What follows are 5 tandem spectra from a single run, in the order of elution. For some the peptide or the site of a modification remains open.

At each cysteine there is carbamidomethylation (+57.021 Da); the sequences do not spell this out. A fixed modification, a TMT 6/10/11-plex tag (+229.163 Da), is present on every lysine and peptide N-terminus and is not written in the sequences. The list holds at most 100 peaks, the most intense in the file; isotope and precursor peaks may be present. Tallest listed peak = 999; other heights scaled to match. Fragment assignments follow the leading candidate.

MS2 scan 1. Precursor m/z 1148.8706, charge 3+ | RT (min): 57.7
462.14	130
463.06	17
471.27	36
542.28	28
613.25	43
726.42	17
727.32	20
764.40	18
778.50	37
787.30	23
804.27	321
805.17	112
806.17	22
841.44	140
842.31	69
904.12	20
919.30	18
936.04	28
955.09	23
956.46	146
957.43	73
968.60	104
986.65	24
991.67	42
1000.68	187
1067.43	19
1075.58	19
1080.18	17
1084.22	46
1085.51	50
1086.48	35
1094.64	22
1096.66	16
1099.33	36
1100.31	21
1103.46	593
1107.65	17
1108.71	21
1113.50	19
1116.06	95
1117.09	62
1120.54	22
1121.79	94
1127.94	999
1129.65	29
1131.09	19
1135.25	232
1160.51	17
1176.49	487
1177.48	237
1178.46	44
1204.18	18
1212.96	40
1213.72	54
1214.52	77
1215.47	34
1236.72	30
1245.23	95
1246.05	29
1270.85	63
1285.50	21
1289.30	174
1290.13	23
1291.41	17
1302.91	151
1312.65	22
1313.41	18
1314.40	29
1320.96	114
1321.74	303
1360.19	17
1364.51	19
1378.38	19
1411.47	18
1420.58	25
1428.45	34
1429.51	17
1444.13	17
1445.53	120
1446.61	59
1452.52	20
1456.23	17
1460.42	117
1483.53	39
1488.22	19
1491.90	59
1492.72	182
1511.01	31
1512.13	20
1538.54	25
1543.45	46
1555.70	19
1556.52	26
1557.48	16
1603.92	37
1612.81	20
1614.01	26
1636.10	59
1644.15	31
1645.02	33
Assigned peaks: y4+ 462.14 | y4+ iso1 463.06 | b2+ 471.27 | b3+ 542.28 | b4+ 613.25 | b5+ 726.42 | y8+ 804.27 | y8+ iso1 805.17 | b6+ 841.44 | b6+ iso1 842.31 | b16++ 936.04 | b7+ 956.46 | b7+ iso1 957.43 | y29+++ 968.60 | b17++ 1000.68 | b8+ 1085.51 | b8+ iso1 1086.48 | y23++ 1116.06 | b20++ 1135.25 | y12+ 1176.49 | y12+ iso1 1177.48 | b9+ 1214.52 | b9+ iso1 1215.47 | y25++ 1245.23 | b10+ 1285.50 | y26++ 1302.91 | b24++ 1320.96 | y15+ 1445.53 | y15+ iso1 1446.61
Putative peptide: LQAALDDEEAGGRPAM[Oxidation]EPGN[Deamidated]GSLDLGGDSAER
Est. probability: 90%
Formula: C137[13C]4H227N40[15N]O57S

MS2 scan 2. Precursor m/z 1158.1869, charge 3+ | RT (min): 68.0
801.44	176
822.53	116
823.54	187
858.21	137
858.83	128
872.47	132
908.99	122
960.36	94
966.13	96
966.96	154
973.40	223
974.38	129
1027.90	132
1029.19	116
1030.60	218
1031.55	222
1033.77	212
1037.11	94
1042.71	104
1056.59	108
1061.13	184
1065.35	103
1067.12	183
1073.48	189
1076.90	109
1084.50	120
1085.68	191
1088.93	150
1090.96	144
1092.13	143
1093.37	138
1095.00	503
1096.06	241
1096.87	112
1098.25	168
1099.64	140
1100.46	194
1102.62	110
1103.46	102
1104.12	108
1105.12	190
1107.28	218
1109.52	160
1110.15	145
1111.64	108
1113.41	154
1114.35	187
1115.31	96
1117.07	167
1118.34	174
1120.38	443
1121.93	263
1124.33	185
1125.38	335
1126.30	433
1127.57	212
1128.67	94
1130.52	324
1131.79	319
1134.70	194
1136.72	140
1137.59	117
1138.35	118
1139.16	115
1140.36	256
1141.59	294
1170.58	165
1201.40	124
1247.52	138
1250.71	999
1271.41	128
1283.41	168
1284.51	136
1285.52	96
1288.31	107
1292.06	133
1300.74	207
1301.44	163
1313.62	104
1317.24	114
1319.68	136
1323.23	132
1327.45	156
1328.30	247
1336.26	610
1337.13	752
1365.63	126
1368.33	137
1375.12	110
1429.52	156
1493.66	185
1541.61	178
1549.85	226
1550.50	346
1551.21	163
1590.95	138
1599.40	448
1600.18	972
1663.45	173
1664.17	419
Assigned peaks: y7+ 801.44 | y8+ 872.47 | b14++ 908.99 | b15++ 966.13 | y9+ 973.40 | y9+ iso1 974.38 | b16++ 1030.60 | b17++ 1095.00 | b21++ 1300.74 | b22++ 1336.26 | y24++ 1375.12 | y27++ or b26++ 1549.85 | b27++ 1599.40 | b28++ 1663.45
Putative peptide: GSGYEM[Oxidation]MDHLDYATNEENPVTAGEQIVQQ isolated at M+1
Est. probability: 65%
Runners-up: GSGYEMM[Oxidation]DHLDYATNEEN[Deamidated]PVTAGEQIVQQ 10%; GSGYEM[Oxidation]MDHLDYATNEEN[Deamidated]PVTAGEQIVQQ 5%; another sequence or form 20%

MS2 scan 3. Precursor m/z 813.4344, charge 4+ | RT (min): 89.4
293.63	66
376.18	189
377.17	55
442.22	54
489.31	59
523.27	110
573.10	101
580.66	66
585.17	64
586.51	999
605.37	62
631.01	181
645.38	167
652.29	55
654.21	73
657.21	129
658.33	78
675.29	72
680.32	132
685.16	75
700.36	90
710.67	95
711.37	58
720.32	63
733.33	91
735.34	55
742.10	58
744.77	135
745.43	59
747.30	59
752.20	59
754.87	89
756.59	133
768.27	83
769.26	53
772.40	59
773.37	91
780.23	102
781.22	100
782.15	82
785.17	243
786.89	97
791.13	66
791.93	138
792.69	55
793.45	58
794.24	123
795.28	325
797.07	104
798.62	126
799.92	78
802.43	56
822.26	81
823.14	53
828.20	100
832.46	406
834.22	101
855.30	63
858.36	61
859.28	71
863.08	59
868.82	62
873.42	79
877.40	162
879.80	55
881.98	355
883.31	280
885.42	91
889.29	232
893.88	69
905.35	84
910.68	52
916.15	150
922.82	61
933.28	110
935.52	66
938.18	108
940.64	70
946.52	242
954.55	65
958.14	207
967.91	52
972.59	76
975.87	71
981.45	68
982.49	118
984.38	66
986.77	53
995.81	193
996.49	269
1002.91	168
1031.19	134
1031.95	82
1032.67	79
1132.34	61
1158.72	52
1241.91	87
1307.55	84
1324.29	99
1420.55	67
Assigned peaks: y1+ 376.18 | y1+ iso1 377.17 | b2+ 442.22 | y2+ 489.31 | y3+ 586.51 | b3+ 605.37 | y9++ 631.01 | b4+ 720.32 | y4+ 733.33 | b12++ 768.27 | b13++ 832.46 | y13++ 859.28 | b14++ 881.98 | b6+ 905.35 | y14++ 916.15 | y6+ 935.52 | b15++ 946.52 | y15++ 972.59 | b19++ 1158.72 | b10+ 1307.55
Putative peptide: IVYN[Deamidated]NADGTEINEVEVDPITTFPLK
Est. probability: 65%
Runners-up: IVYNN[Deamidated]ADGTEINEVEVDPITTFPLK 30%
The site of the modification is ambiguous.

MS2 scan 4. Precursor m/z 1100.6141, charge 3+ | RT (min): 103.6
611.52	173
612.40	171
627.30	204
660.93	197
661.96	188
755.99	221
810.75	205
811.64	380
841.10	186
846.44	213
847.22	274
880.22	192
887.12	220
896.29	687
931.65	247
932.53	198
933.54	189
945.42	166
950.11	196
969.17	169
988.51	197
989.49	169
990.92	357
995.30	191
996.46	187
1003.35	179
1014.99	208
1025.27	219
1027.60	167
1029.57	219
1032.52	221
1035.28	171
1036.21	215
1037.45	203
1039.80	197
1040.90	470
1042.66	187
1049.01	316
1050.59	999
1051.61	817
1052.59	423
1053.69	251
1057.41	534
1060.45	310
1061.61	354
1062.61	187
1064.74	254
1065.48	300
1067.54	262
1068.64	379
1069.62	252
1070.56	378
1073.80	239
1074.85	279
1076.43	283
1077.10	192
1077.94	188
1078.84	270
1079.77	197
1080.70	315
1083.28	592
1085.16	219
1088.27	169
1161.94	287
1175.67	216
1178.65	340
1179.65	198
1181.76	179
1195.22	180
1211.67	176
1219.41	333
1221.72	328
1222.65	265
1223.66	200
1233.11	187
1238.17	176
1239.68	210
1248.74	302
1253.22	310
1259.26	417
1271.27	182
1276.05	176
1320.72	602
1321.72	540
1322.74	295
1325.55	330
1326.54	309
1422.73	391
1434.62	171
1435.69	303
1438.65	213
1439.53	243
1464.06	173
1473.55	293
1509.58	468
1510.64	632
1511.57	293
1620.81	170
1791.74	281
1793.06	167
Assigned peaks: b5+ 627.30 | b16++ 846.44 | b17-H2O++ 887.12 | b17++ 896.29 | b18++ 931.65 | b19++ 988.51 | y16++ 990.92 | y7-H2O+ 1032.52 | y7+ 1050.59 | y7+ iso1 1051.61 | b20++ 1061.61 | y8+ 1178.65 | y8+ iso1 1179.65 | b11+ 1221.72 | b11+ iso1 1222.65 | b12+ 1320.72 | b12+ iso1 1321.72 | y9+ 1325.55 | y9+ iso1 1326.54 | y10+ 1438.65 | b15+ 1620.81
Putative peptide: ALGGVGPVDLLVNN[Deamidated]AAVALM[Oxidation]QPFLDTTK
Est. probability: 50%
Runners-up: ALGGVGPVDLLVN[Deamidated]NAAVALM[Oxidation]QPFLDTTK 35%; another sequence or form 15%
The site of the modification is ambiguous.

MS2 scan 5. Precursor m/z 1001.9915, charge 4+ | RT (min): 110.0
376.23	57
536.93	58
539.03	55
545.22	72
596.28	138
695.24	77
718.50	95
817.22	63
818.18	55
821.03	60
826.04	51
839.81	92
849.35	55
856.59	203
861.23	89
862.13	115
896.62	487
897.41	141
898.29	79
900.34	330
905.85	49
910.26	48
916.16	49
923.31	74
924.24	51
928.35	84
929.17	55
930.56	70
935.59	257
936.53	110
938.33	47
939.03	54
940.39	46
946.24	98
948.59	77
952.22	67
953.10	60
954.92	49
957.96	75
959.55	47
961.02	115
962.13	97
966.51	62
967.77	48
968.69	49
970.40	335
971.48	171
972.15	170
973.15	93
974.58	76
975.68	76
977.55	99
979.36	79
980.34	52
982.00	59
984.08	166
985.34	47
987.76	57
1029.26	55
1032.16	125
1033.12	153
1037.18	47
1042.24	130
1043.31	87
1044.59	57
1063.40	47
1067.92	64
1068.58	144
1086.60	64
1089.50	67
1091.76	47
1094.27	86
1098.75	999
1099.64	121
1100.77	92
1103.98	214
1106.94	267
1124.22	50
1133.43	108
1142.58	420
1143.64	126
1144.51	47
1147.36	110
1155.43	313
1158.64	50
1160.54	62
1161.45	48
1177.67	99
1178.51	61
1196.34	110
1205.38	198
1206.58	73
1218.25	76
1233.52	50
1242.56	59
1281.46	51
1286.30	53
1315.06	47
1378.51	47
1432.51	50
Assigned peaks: b3+ 545.22 | y18++ 856.59 | y19++ 900.34 | y20++ 935.59 | y23++ 1042.24 | b21++ 1103.98 | y24++ 1106.94 | y11+ 1142.58 | y11+ iso1 1143.64 | b22++ 1147.36 | y26++ 1177.67
Putative peptide: LDSPPPSPITEASEAAEAAAASAAAAVDAVEAGHWGGSSR isolated at M+1
Est. probability: 30%
Runners-up: LDSPPPSPITEASEAAEAAAASAAAAVDAVEAGHWGGSSR[Deamidated] 5%; another sequence or form 65%
The 1 Da shift has two readings: isotope or deamidation.

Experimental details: This sample is of Sus scrofa domesticus origin. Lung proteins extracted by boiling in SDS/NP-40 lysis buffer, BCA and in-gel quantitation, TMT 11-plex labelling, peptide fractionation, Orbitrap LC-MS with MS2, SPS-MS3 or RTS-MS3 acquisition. Proteolysis: trypsin. Instrument: Orbitrap Fusion Lumos, CID. The fragment scans are low resolution (about ±0.5 m/z).